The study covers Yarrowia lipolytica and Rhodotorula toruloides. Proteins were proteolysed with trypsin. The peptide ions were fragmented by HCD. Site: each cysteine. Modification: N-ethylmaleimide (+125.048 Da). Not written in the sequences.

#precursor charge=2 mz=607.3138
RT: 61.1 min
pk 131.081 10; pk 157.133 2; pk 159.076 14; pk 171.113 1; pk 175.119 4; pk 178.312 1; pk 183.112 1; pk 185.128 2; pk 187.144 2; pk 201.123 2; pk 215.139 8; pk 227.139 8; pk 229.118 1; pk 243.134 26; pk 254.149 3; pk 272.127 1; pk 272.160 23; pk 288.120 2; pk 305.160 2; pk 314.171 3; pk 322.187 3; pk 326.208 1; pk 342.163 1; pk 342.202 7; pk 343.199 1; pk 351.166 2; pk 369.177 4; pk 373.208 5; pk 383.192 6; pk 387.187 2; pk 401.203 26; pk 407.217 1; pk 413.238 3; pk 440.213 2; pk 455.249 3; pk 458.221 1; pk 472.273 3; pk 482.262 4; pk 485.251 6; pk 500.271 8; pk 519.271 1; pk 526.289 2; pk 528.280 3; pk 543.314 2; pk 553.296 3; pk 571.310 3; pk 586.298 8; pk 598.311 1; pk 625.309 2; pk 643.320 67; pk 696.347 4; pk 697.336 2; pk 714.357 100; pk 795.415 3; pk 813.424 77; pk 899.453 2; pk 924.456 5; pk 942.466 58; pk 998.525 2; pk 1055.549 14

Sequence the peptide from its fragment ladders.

The precursor is at m/z 607.3138, its charge is 2+, and its neutral mass is 1212.613 Da.

y series, read from the C-terminus, beginning at water plus a proton (19.018):
y1 175.119: +156.101 = R
y2 322.187: +147.068 = F
y3 485.251: +163.064 = Y
y4 586.298: +101.047 = T
y5 643.320: +57.022 = G
y6 714.357: +71.037 = A
y7 813.424: +99.067 = V
y8 942.466: +129.042 = E
y9 1055.549: +113.083 = L/I
From the last y ion to the intact peptide (MH+): 158.07 = perhaps A + S, or G + T (order unknown)

From the N-terminus, the b series, with one proton (1.007) as its origin:
b2 159.076: +158.069 = perhaps A + S, or G + T (order unknown)
b3 272.160: +113.084 = L/I
b4 401.203: +129.043 = E
b5 500.271: +99.068 = V
b6 571.310: +71.039 = A

Partial sequence: [gap 158.069]LEVAGTYFR. Read L as L or I.

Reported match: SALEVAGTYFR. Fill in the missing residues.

158.069: SA, 158.069 by calculation
Whole peptide: calculated 1212.614 Da, measured 1212.613.

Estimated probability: 99%
Peak labels: y6 (714.357) | y7 (813.424) | y5 (643.320) | y8 (942.466) | b4 (401.203) | internal LE (243.134) | b3 (272.160) | b2 (159.076) | y9 (1055.549) | a2 (131.081) | y4 (586.298) | internal LE-CO (215.139) | b5 (500.271) | internal LEV (342.202) | b4-H2O (383.192) | y3 (485.251) | a4 (373.208) | y8-H2O (924.456) | b5-H2O (482.262) | y6-H2O (696.347) | y1 (175.119) | internal ALE (314.171) | a5 (472.273) | y2 (322.187) | b6 (571.310) | b6-H2O (553.296) | y7-H2O (795.415) | internal ALEV (413.238) | b3-H2O (254.149) | y9 2+ (528.280) | internal AL (185.128) | internal AL-CO (157.133) | y6-NH3 (697.336) | a6 (543.314) | y5-H2O (625.309) | internal EV-CO (201.123) | y2-NH3 (305.160) | internal EV (229.118) | y7 2+ (407.217) | precursor-H2O 2+ (598.311) | internal VA (171.113) | y9-H2O 2+ (519.271)